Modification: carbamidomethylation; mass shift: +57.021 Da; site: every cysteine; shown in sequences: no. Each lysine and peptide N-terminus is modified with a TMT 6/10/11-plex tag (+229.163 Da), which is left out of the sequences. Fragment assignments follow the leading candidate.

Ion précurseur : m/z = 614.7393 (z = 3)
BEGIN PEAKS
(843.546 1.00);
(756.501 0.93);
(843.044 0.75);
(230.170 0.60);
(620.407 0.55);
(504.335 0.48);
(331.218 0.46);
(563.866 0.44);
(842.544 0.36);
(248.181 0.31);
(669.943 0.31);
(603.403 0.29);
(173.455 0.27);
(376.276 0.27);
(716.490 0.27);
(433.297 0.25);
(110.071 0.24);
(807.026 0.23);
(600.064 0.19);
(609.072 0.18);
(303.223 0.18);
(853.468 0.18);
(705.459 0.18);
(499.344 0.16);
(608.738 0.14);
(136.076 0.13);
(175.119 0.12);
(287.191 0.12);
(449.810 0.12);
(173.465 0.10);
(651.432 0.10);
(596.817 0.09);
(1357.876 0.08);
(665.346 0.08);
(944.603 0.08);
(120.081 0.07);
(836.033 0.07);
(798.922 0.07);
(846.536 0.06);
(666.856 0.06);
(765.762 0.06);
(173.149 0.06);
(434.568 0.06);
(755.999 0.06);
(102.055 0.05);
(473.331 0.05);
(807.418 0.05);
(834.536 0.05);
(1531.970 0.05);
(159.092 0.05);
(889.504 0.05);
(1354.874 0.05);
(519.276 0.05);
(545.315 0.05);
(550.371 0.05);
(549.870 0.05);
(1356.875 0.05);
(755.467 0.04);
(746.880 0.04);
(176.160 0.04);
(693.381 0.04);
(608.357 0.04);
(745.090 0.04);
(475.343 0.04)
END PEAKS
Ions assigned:
* 376.276 = y1 +K
* 433.297 = y2 +G
* 504.335 = y3 +A
* 603.403 = y4 +V
* 716.490 = y5 +L
* 944.603 = y7 +VE
* 651.432 = y8++ +K
* 756.501 = y10++ +PI
* 331.218 = b1 +T
* 449.810 = b4++ +PIK
* 499.344 = b5++ +V
* 563.866 = b6++ +E
* 620.407 = b7++ +L
* 669.943 = b8++ +V
* 705.459 = b9++ +A
* 303.223 = a1
* 608.738 = parent-H2O+++
* 102.055 = E immonium
* 230.170 = tag ion
* 609.072 = parent-H2O+++ iso1
ID: TPIKVELVAGK (secure, 99%)
Bond coverage: 9 of 10
Protein: CDGSH iron-sulfur domain-containing protein 3, mitochondrial (CISD3, P0C7P0)
Protein's organism: Homo sapiens
Neutral mass: 1841.196 Da
Stretches of unproven order: P2-I3

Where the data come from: Organism(s): Homo sapiens. Recorded for this sample: material: sperm from semen; clinical group: normal. Proteolysis: trypsin. Instrument: Orbitrap Fusion; fragmentation: HCD.